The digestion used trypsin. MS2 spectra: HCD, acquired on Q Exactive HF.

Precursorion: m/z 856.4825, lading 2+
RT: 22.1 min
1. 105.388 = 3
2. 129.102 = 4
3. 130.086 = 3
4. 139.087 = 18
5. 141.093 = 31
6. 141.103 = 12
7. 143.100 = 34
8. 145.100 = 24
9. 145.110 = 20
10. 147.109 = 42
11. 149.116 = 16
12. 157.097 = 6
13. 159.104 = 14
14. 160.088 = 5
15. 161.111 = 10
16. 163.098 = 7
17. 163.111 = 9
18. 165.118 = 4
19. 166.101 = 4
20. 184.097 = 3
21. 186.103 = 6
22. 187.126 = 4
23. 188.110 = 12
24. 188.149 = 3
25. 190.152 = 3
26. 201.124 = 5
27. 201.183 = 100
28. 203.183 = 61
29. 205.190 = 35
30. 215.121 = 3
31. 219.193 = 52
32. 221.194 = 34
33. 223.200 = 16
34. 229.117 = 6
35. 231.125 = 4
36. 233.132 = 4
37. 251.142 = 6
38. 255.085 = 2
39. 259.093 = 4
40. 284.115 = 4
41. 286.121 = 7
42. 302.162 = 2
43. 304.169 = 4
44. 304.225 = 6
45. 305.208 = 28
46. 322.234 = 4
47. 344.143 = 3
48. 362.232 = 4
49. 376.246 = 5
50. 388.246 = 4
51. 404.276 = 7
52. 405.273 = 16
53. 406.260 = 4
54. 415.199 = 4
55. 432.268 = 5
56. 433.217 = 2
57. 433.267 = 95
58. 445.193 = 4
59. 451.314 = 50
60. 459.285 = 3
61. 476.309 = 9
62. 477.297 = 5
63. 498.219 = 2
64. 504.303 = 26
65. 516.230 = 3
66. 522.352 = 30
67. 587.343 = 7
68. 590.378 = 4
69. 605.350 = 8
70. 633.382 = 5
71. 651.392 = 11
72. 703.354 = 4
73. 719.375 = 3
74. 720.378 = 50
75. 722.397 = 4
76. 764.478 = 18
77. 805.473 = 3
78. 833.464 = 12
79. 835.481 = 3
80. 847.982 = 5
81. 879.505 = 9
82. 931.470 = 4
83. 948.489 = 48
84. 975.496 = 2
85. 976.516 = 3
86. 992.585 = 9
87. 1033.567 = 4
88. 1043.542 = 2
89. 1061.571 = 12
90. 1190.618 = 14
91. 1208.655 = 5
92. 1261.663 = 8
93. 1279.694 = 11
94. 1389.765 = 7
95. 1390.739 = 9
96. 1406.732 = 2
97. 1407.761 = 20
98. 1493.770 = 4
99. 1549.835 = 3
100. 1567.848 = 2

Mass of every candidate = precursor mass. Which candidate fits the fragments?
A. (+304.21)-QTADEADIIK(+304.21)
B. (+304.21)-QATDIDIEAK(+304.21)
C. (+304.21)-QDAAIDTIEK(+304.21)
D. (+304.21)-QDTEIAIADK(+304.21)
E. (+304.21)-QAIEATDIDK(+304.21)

B, i.e. (+304.21)-QATDIDIEAK(+304.21). The b and y ions that match come to 7 for A, 17 for B, 4 for C, 4 for D and 7 for E.

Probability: 99%
Annotated peaks:
305.208: intact tag
344.143: int DID
405.273: a1
433.267: b1
445.193: int TDID
451.314: y1
476.309: a2
504.303: b2
522.352: y2
587.343: b3-H2O
605.350: b3
633.382: y3-H2O
651.392: y3
703.354: b4-NH3
720.378: b4
764.478: y4
833.464: b5
879.505: y5
931.470: b6-NH3
948.489: b6
992.585: y6
1061.571: b7
1190.618: b8
1208.655: y8
1261.663: b9
1279.694: y9